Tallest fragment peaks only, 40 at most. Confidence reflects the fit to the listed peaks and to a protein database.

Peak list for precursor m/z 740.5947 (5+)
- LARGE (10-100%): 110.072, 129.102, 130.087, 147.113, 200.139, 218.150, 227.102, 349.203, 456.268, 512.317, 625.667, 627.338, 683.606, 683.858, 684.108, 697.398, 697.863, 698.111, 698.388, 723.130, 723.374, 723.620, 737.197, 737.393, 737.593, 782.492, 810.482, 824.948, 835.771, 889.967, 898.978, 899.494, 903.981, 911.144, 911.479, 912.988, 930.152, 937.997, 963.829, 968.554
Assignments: 147.113 [y1 +K] | 218.150 [y2 +A] | 824.948 [y15++] | 937.997 [y17++ +PE] | 625.667 [y17+++] | 835.771 [y23+++] | 911.144 [y25+++ +PE] | 930.152 [y26+++ +G] | 963.829 [y27+++ +T] | 512.317 [b4] | 697.398 [b6 +QG] | 349.203 [b6++] | 810.482 [b7 +I] | 456.268 [b8++ +T] | 968.554 [b9 +G] | 912.988 [b17++] | 129.102 [y1-H2O] | 130.087 [y1-NH3] | 200.139 [y2-H2O] | 903.981 [b17-H2O++] | 782.492 [a7] | 227.102 [int PE] | 110.072 [imm(H)] | 911.479 [y25+++ M+1]
Best match: RLLEQGITGPEGHVLSHPEEVEAEAVYRAVTIAK
How sure: 0.90
Competing matches: none
Modifications: none
Backbone bonds with an ion: 10 of 33
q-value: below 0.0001
Organism: Mus musculus
Residues the ladder does not order: R1-E4, Q5-G6, P10-E11, G12-H17, P18-E19, E20-I32

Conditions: The sample derives from Mus musculus. Recorded for this sample: strain: C57BL/10J; extract: SDS lysate, MED FASP LysC and trypsin digest. Proteins were digested with trypsin. Instrument and fragmentation method: Q Exactive HF, HCD.